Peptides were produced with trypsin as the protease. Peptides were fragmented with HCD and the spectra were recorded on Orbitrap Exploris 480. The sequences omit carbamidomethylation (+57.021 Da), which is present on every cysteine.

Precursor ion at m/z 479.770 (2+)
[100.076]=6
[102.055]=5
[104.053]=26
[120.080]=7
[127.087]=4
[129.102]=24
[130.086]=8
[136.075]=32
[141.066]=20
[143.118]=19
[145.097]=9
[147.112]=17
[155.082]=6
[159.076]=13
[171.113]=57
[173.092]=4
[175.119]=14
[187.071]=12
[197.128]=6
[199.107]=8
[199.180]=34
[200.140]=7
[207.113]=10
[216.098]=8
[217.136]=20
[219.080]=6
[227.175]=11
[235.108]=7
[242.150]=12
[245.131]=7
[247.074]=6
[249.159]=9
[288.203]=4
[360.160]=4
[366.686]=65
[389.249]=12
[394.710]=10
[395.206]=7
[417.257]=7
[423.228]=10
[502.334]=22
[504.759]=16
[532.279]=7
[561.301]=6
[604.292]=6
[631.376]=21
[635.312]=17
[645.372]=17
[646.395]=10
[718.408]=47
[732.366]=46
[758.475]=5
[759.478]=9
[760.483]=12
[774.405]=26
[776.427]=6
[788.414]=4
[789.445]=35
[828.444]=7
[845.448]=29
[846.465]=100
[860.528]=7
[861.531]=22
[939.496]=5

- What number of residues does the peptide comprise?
  9 residues long.

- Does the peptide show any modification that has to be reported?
  No, none to report.

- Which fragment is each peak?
  y1-H2O: 129.102
y1-NH3: 130.086
y1: 147.112
a2: 199.180
int(GAS): 216.098
b2: 227.175
y7^2+: 366.686
y8^2+: 423.228
y6: 635.312
y7: 732.366
y8: 845.448

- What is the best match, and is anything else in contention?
  ILPGASWSK
Estimated probability: 99%
Other contenders: none